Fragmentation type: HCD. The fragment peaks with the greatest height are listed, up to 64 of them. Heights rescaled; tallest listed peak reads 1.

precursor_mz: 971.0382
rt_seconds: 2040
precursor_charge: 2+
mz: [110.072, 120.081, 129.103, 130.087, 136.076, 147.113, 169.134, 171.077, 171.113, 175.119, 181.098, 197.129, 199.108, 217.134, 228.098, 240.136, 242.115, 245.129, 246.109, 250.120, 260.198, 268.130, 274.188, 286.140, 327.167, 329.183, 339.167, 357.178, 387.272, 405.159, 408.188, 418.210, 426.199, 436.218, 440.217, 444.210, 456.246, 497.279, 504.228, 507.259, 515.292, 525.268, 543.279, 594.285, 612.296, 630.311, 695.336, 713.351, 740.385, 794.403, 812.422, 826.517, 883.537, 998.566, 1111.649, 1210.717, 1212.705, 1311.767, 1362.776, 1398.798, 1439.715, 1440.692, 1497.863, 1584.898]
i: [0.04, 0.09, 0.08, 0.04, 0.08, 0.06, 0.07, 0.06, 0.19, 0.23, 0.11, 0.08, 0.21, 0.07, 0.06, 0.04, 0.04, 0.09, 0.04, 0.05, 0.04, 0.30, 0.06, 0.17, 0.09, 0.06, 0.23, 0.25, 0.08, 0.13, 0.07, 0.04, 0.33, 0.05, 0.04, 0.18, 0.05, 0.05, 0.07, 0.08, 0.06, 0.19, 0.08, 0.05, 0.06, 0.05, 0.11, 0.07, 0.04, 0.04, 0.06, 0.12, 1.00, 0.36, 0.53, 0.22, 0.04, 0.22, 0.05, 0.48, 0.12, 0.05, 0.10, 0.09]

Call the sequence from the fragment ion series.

Charge 2+ and m/z 971.0382 put the neutral mass of the precursor at 1940.062 Da.

The y series is read from the C-terminus and starts from water plus a proton (19.018):
y1 175.119: +156.101 = R
y2 274.188: +99.069 = V
y3 387.272: +113.084 = L/I
y? 826.517: +439.245 = a gap, left open
y? 883.537: +57.020 = G
y? 998.566: +115.029 = D
y? 1111.649: +113.083 = L/I
y? 1210.717: +99.068 = V
y? 1311.767: +101.050 = T
y? 1398.798: +87.031 = S
y? 1497.863: +99.065 = V
y? 1584.898: +87.035 = S
From the final y ion to the full peptide (MH+): 356.17 = a gap, left open

b ladder, starting at 1.007 for a proton, read from the N-terminus:
b2 199.108: +198.101 = a gap that may be P + T (this step gives no order)
b3 286.140: +87.032 = S
b4 357.178: +71.038 = A
b5 444.210: +87.032 = S
b6 543.279: +99.069 = V
b7 630.311: +87.032 = S

The steps fix [198.101 Da]SASVSTVLDG[439.245 Da]LVR, where a mass stands for residues that they leave open. Mass does not tell L from I, so L stands for either.

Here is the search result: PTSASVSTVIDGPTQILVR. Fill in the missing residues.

The gap of 198.101 is PT, calculated 198.100.
The gap of 439.245 is PTQI, calculated 439.243.
Whole peptide: calculated 1940.058 Da, measured 1940.062.

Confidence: 0.99
Labelled peaks: 171.113 (a2) | 175.119 (y1) | 181.098 (b2-H2O) | 199.108 (b2) | 228.098 (int(SAS-H2O)) | 246.109 (int(SAS)) | 268.130 (b3-H2O) | 274.188 (y2) | 286.140 (b3) | 327.167 (int(PTQ)) | 329.183 (a4) | 339.167 (b4-H2O) | 357.178 (b4) | 387.272 (y3) | 426.199 (b5-H2O) | 444.210 (b5) | 525.268 (b6-H2O) | 543.279 (b6) | 612.296 (b7-H2O) | 630.311 (b7) | 713.351 (b8-H2O) | 812.422 (b9-H2O) | 826.517 (y7) | 883.537 (y8) | 998.566 (y9) | 1111.649 (y10) | 1210.717 (y11) | 1311.767 (y12) | 1398.798 (y13) | 1497.863 (y14) | 1584.898 (y15)